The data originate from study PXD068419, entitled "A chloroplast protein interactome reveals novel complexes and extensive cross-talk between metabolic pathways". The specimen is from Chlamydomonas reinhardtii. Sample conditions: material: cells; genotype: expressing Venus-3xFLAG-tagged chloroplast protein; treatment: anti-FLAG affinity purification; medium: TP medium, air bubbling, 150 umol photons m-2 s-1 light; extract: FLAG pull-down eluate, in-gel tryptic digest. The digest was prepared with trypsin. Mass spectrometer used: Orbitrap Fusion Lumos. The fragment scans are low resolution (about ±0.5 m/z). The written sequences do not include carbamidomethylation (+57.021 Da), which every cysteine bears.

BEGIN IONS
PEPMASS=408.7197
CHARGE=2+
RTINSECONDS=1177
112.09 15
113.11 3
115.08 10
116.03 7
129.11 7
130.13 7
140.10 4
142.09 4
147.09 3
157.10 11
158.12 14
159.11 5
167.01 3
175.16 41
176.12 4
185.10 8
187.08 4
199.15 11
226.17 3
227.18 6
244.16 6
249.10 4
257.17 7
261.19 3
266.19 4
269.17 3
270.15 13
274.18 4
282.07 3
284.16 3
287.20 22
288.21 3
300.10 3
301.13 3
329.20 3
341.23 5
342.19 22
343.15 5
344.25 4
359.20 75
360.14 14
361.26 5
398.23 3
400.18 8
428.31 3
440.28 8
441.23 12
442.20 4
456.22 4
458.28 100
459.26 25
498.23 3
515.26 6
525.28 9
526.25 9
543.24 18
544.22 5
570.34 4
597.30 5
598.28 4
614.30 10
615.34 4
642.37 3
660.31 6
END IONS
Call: RSDPSVR - 0.99
Modifications: none
Formula: C32H57N13O12
Error: -0.1 ppm
Cleavages seen: 6 of 6
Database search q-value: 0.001
Protein match: Phytanoyl-CoA dioxygenase (CHLRE_07g320900v5, A0A2K3DJ17)
Residues: 418-424
Protein's organism: Chlamydomonas reinhardtii
Observed mass: 815.425 Da
Labelled peaks:
175.16 → y_1
274.18 → y_2
458.28 → y_4
287.20 → y_5++
660.31 → y_6
244.16 → b_2
359.20 → b_3
456.22 → b_4
543.24 → b_5
157.10 → y_1-H2O
158.12 → y_1-NH3
257.17 → y_2-NH3
440.28 → y_4-H2O
441.23 → y_4-NH3
226.17 → b_2-H2O
227.18 → b_2-NH3
341.23 → b_3-H2O
342.19 → b_3-NH3
525.28 → b_5-H2O
526.25 → b_5-NH3
129.11 → a_1
614.30 → a_6
360.14 → b_3 iso1
442.20 → y_4-NH3 iso1
459.26 → y_4 iso1
544.22 → b_5 iso1